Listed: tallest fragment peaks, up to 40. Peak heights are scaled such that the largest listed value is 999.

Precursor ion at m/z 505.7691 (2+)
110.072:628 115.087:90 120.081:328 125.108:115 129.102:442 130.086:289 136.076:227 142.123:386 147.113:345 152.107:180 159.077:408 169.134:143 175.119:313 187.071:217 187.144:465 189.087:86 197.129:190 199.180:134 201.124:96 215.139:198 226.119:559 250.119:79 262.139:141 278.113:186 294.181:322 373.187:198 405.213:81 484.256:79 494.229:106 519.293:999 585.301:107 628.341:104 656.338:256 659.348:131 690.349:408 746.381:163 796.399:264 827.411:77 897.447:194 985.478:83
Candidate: LTSW[+3.9949]PQFK (confidence 90%)
Backbone bonds with an ion: 5 of 7 | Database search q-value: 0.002 | Observed mass: 1009.524 Da
Ions assigned:
* 120.081 = immonium F
* 129.102 = y1-H2O
* 130.086 = y1-NH3
* 147.113 = y1
* 187.144 = a2
* 197.129 = b2-H2O
* 215.139 = b2
* 294.181 = y2
* 373.187 = int(PQF)
* 405.213 = y3-NH3
* 519.293 = y4
* 796.399 = y6
* 897.447 = y7

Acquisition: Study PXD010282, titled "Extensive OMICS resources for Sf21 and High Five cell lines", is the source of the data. Species in the dataset: Spodoptera frugiperda and Trichoplusia ni. Recorded for this sample: strain: Sf21; material: cells; extract: tryptic peptides, high pH reversed-phase prefractionated; method: MaxQuant Andromeda peak list, HCD FTMS. Enzyme: trypsin. Fragments with a clear isotope pattern were recalculated as singly charged ions.